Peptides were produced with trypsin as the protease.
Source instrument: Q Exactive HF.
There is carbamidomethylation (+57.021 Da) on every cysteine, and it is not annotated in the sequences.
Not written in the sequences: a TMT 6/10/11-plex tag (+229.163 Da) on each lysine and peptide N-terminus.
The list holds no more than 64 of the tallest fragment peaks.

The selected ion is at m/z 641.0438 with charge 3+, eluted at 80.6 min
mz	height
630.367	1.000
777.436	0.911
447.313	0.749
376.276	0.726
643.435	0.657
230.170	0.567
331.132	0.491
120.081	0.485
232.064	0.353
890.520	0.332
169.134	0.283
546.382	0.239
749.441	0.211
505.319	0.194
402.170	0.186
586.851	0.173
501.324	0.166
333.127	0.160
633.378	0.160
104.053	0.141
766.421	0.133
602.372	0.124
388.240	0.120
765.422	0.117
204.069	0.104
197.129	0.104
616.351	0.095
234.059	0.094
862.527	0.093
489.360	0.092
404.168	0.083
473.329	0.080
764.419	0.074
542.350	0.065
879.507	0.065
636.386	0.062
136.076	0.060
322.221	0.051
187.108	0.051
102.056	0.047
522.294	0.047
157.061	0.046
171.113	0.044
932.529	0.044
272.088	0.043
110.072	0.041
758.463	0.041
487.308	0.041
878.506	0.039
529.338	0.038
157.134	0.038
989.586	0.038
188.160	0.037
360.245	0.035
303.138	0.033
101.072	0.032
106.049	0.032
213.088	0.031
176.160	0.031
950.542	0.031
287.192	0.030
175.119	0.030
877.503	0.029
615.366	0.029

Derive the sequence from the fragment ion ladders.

Precursor at m/z 641.0438 and 3+, hence neutral mass 1920.110 Da.

y series, C-terminal residue first, counted from water plus a proton (19.018):
y1 376.276: +357.258 = K(+229.16)
y2 447.313: +71.037 = A
y3 546.382: +99.069 = V
y4 643.435: +97.053 = P
y5 758.463: +115.028 = D
y7 932.529: +174.066 = tentatively S + S
From: last y ion; to: whole peptide (MH+); difference: 988.59 = a gap, not read here

b series, N-terminal residue first, counted from a proton (1.007):
b1 287.192: +286.185 = G with the terminal +229.16
b2 388.240: +101.048 = T
b3 501.324: +113.084 = L/I
b4 630.367: +129.043 = E
b5 777.436: +147.069 = F
b6 890.520: +113.084 = L/I
b7 989.586: +99.066 = V

Reading, N- to C-terminus: GTLEFLV(174.066 Da)DPVAK (unresolved stretches are given as masses). Mass does not tell L from I, so L stands for either.

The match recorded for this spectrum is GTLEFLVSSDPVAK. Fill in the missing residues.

SS accounts for the 174.066 gap (calc. 174.064).
The peptide's calculated mass is 1920.097 Da.

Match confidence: confident
Interpreted peaks: 376.276 -> y1 +K, 447.313 -> y2 +A, 546.382 -> y3 +V, 643.435 -> y4 +P, 322.221 -> y4++, 758.463 -> y5 +D, 932.529 -> y7 +SS, 287.192 -> b1 +G, 388.240 -> b2 +T, 501.324 -> b3 +L, 630.367 -> b4 +E, 777.436 -> b5 +F, 890.520 -> b6 +L, 989.586 -> b7 +V, 360.245 -> a2, 473.329 -> a3, 602.372 -> a4, 749.441 -> a5, 862.527 -> a6, 169.134 -> int. PV-CO, 171.113 -> int. VA, 187.108 -> int. VS, 197.129 -> int. PV, 213.088 -> int. DP, 102.056 -> imm E, 120.081 -> imm F, 230.170 -> whole tag